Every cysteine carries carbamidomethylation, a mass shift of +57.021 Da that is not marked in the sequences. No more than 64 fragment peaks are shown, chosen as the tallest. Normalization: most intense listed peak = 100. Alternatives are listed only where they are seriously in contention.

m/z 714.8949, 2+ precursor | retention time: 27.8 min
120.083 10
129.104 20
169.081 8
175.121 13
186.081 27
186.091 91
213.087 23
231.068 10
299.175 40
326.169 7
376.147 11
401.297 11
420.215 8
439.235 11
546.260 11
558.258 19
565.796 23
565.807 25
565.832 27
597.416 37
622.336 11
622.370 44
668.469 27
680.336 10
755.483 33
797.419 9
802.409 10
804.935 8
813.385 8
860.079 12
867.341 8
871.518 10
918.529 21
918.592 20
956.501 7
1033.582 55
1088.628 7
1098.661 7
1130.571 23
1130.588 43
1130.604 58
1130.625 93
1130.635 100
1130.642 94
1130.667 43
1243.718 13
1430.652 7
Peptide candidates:
  GQLPDYSAPVILR, 99%
Elemental formula: C65H105N17O19
Theoretical neutral mass: 1427.7773 Da
Error: -1.4 ppm
Intensity explained: 38%
Bond coverage: 7 of 12
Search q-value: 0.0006
Precursor neutral mass: 1427.775 Da
Order not shown by the fragments: G1-Q2, D5-Y6, S7-A8, P9-V10
Peak identities:
175.121: y1
401.297: y3
597.416: y5
755.483: y7
1033.582: y9
1130.625: y10
565.807: y10++
1243.718: y11
622.370: y11++
186.091: b2
299.175: b3

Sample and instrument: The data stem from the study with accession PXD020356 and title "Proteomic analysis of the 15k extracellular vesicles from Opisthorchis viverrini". Taxon: Opisthorchis viverrini. Conditions of this sample: material: extracellular vesicles pelleting at 15,000 g (microvesicles); extract: EV cargo (luminal) proteins. Cleavage enzyme: trypsin. Which instrument? TripleTOF 6600.